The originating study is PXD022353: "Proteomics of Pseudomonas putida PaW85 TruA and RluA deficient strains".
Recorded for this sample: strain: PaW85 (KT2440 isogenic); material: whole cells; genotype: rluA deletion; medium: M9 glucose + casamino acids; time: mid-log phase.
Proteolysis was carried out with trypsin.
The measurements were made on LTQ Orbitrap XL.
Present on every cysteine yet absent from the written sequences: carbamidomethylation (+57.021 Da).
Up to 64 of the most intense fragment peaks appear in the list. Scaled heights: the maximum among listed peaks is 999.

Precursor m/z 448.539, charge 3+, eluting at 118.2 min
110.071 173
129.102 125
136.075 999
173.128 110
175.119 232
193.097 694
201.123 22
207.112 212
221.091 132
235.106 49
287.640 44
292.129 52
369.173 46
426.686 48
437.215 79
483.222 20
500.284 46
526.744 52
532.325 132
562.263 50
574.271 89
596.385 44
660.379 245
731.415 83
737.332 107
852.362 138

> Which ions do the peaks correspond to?
175.119: y1 +R
437.215: y3 +FD
574.271: y4 +H
287.640: y4++
737.332: y5 +Y
369.173: y5++
852.362: y6 +D
426.686: y6++
483.222: y7++ +L
526.744: y8++ +S
562.263: y9++ +A
221.091: b2 +GY
292.129: b3 +A
193.097: a2
173.128: internal SL-CO
201.123: internal SL
207.112: internal YA-CO
235.106: internal YA
110.071: imm. H
136.075: imm. Y

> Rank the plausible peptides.
1) GYASLDYHFDR | secure

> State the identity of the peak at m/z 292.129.
The ion at m/z 292.129 is b3, corresponding to the first 3 residues (GYA), charge 1+.

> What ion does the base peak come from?
mz=136.075; ion=imm. Y; description=the immonium ion of tyrosine

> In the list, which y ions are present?
y1, y3, y4, y5, y6, y7, y8 and y9.